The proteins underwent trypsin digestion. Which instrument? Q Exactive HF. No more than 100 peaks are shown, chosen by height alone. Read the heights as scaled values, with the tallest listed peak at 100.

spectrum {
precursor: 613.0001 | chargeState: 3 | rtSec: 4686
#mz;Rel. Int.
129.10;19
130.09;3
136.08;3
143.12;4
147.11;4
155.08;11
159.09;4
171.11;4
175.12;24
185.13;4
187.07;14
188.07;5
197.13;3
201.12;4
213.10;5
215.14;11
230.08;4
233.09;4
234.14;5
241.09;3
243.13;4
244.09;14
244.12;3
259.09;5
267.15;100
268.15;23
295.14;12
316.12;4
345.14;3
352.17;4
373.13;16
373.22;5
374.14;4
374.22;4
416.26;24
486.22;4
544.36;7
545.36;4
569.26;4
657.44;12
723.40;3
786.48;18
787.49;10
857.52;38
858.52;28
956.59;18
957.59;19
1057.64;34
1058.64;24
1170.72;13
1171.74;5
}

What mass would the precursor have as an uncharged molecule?
By the relation M = (m/z − 1.00728) × 3, M is 1835.978 Da.

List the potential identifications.
  FFGGEELTVAEIKGAIR (confidence 0.99)

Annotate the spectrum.
mz,ion
175.12,y1+
416.26,y4+
544.36,y5+
657.44,y6+
786.48,y7+
857.52,y8+
956.59,y9+
1057.64,y10+
1170.72,y11+
295.14,b2+
352.17,b3+
267.15,a2+
143.12,int VA-CO
171.11,int VA
185.13,int AI
187.07,int GE
197.13,int LT-H2O
201.12,int TV
215.14,int LT
243.13,int EL
244.09,int GGE
259.09,int EE
316.12,int GEE
373.13,int GGEE
188.07,int GE 13C
268.15,a2+ 13C
374.14,int GGEE 13C
545.36,y5+ 13C
787.49,y7+ 13C
858.52,y8+ 13C
957.59,y9+ 13C
1058.64,y10+ 13C

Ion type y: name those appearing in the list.
y1, y4, y5, y6, y7, y8, y9, y10 and y11.

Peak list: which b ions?
b2 and b3.

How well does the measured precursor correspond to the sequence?
m/z (calc) = 613.0000; error = +0.2 ppm.

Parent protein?
Elongation factor G (fusA, A0A4Y3QGD4, Microbacterium testaceum), residues 237 to 253; number of other genes with the same peptide: 1.